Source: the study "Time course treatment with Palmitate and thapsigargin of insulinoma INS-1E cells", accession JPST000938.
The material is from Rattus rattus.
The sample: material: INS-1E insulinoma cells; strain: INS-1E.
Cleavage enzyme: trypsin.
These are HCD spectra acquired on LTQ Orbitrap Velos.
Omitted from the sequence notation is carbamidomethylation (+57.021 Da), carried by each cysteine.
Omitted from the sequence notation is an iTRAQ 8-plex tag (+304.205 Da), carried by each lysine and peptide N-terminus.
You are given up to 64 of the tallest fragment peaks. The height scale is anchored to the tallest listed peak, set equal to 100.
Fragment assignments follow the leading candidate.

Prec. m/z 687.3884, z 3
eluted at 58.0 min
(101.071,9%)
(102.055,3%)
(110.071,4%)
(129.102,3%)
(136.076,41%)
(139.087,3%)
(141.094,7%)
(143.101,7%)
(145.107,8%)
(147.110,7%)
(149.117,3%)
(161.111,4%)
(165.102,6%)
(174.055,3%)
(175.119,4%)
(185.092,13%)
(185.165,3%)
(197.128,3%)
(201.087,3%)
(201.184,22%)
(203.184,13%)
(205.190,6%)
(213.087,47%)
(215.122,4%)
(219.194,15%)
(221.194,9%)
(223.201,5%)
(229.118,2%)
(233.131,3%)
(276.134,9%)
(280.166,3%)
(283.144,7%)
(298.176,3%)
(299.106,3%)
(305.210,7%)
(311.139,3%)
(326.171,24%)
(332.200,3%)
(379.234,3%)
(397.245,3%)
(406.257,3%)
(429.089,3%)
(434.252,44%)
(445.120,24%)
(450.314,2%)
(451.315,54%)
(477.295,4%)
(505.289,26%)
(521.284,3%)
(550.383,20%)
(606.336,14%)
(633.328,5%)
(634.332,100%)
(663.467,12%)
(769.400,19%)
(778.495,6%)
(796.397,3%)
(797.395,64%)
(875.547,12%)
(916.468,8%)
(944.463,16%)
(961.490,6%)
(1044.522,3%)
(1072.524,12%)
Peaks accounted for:
451.315: y1 +K
550.383: y2 +V
663.467: y3 +L
778.495: y4 +D
875.547: y5 +P
434.252: b1 +E
505.289: b2 +A
634.332: b3 +E
797.395: b4 +Y
944.463: b5 +F
1072.524: b6 +Q
406.257: a1
477.295: a2
606.336: a3
769.400: a4
916.468: a5
1044.522: a6
185.092: internal PD-CO
201.087: internal AE
213.087: internal PD
229.118: internal DL
276.134: internal FQ
283.144: internal YF-CO
311.139: internal YF
326.171: internal LPD
101.071: immonium Q
102.055: immonium E
136.076: immonium Y
305.210: whole tag
Ranked matches: {"EAEYFQLPDLVK": "high, 99%"}
Modified residues: only the fixed ones; Elemental formula: C82[13C]14H150N20[15N]2O27; Calculated monoisotopic mass: 2059.1451 Da; Mass error: -0.8 ppm; Share of listed intensity explained: 74%; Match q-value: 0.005; Neutral mass: 2059.143 Da